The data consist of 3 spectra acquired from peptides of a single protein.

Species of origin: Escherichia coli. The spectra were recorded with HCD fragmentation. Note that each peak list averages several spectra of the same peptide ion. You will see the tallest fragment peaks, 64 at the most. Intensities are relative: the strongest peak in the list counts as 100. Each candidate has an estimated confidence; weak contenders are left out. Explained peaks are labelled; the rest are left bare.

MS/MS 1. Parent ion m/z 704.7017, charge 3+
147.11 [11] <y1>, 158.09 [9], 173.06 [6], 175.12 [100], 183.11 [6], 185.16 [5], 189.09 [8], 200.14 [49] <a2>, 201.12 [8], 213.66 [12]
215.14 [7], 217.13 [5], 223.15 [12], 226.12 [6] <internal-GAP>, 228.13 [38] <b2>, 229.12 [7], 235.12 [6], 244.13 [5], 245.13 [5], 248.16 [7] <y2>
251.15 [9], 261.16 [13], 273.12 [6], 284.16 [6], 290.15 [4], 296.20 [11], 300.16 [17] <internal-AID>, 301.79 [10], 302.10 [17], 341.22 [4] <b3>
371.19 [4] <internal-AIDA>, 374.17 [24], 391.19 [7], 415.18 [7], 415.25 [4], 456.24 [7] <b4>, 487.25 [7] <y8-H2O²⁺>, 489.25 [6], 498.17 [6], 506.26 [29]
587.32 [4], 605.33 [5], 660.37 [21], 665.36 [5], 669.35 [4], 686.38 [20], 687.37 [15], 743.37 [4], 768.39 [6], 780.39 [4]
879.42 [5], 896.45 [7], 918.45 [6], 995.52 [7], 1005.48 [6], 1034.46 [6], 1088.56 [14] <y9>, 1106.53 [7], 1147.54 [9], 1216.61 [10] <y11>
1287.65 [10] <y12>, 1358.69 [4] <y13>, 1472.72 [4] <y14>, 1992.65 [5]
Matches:
- [+57.0215]-VAIDAINAAGAPHC[+57.0215]FLSVTK: very high, 99%

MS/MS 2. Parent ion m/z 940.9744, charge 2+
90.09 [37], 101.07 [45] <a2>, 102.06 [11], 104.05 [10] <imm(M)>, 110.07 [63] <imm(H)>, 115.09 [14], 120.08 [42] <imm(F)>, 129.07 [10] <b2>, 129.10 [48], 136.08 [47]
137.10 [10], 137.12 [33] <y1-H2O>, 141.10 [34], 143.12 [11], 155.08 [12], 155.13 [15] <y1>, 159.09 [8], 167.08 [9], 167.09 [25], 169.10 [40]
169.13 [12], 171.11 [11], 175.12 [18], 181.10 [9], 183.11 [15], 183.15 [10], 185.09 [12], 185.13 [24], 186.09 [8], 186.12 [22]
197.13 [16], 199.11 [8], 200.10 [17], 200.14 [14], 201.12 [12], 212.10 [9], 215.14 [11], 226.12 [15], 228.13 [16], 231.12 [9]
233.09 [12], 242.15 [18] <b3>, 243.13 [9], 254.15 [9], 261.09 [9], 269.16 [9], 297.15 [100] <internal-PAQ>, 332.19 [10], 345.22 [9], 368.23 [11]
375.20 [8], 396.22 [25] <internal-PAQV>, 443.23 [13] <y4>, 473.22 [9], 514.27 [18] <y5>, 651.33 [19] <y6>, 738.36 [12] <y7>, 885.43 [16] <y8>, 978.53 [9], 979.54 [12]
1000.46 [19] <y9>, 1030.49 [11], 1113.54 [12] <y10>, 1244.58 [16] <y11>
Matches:
- AGLPAQVMIDFSHANSSK[+8.0142]: very high, 99%

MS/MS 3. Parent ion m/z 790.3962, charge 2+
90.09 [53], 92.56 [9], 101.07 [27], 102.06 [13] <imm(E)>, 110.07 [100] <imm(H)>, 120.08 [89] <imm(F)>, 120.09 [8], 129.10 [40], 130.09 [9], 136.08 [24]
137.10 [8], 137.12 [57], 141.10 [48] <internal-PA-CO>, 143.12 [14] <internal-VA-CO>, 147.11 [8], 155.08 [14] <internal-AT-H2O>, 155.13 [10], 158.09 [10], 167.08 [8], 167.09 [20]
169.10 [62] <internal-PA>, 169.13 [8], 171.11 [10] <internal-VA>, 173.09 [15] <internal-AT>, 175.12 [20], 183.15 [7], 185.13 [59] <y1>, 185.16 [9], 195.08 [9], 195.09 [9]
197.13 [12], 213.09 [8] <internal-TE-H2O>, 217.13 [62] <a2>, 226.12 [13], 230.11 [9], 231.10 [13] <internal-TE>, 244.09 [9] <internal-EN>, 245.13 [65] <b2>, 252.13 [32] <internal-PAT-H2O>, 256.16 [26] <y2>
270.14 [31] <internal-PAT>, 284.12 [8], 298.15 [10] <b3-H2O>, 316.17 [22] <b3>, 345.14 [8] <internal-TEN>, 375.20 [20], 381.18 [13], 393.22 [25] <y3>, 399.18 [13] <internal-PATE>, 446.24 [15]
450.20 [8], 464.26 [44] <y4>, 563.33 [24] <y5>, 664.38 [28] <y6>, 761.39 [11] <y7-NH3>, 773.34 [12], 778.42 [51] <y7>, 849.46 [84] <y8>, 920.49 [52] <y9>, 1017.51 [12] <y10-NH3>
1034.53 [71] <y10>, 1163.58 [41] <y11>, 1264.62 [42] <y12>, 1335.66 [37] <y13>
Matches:
- FPATENAANTVAHAR[+10.0083]: very high, 99%

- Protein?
  Phospho-2-dehydro-3-deoxyheptonate aldolase, Phe-sensitive (aroG, P0AB91).

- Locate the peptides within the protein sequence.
  FPATENAANTVAHAR (26-40), VAIDAINAAGAPHCFLSVTK (195-214), AGLPAQVMIDFSHANSSK (256-273).

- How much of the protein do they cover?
  53 of 350 residues; coverage 15%.